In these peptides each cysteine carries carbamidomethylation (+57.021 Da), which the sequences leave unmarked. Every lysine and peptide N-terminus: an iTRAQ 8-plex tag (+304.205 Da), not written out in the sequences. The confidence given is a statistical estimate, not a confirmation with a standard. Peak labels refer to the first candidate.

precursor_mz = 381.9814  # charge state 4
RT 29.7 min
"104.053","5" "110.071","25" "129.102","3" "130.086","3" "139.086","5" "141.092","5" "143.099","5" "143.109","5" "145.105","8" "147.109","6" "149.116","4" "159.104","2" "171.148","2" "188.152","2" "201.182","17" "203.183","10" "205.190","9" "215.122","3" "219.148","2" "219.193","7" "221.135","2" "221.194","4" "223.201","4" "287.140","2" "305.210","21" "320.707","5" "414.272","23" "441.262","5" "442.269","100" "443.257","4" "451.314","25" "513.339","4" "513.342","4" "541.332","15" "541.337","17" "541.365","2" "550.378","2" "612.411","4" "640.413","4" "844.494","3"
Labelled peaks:
y_1 +K	451.314
y_2 +V	550.378
y_5²⁺ +FGM	443.257
b_1 +H	442.269
b_2 +V	541.337
b_3 +V	640.413
b_3²⁺	320.707
b_5 +FG	844.494
a_1	414.272
a_2	513.342
a_3	612.411
imm. M	104.053
imm. H	110.071
cleaved tag	305.210
Interpretation: HVVFGMVK
Confidence: 99%
PTMs: only the fixed ones
Chemical formula: C57[13C]14H117N17[15N]2O15S
Precursor neutral mass: 1523.896 Da
Residues whose order the peaks leave open: F4-G5

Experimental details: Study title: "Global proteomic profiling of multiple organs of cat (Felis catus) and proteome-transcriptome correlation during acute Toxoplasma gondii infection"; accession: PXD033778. Species sampled: Felis catus. Conditions of this sample: time: 7 days post-infection. Digestion: trypsin. What were the spectra measured on? TripleTOF 5600.